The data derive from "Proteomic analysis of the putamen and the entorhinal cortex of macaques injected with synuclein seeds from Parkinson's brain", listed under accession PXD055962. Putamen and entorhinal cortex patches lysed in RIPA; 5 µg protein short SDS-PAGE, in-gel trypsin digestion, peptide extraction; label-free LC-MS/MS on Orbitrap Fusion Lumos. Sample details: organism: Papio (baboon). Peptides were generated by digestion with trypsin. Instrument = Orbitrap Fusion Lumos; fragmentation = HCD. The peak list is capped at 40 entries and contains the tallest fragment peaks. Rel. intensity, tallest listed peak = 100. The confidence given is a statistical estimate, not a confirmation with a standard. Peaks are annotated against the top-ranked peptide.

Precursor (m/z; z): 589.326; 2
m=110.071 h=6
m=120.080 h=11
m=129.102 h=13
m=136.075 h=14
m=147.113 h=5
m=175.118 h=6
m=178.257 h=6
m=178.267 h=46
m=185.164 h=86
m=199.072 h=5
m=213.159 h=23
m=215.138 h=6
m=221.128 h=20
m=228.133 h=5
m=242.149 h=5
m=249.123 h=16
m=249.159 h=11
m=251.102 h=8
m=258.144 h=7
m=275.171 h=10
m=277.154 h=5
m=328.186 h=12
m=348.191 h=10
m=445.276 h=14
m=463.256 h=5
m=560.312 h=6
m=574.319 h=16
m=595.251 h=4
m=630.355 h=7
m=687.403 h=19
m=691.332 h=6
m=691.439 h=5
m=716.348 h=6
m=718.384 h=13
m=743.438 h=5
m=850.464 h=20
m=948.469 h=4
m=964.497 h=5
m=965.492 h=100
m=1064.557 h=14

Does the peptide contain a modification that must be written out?
None.

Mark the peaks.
[(147.11, "y1 +K"), (275.17, "y2 +Q"), (445.28, "y4 +GI"), (574.32, "y5 +E"), (687.40, "y6 +L"), (850.46, "y7 +Y"), (965.49, "y8 +D"), (1064.56, "y9 +V"), (213.16, "b2 +LV"), (328.19, "b3 +D"), (129.10, "y1-18"), (258.14, "y2-17"), (948.47, "y8-17"), (185.16, "a2"), (242.15, "int(IQ)"), (249.16, "int(YL-28)"), (277.15, "int(YL)"), (136.08, "imm(Y)")]

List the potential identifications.
LVDYLEGIQK - 0.99

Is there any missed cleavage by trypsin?
Missed sites: 0.

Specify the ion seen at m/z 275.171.
The identity of the m/z 275.171 peak is y2: the last 2 residues (QK), charge 1+.

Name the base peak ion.
The peak at m/z 965.492 is y8: the last 8 residues (DYLEGIQK), charge 1+.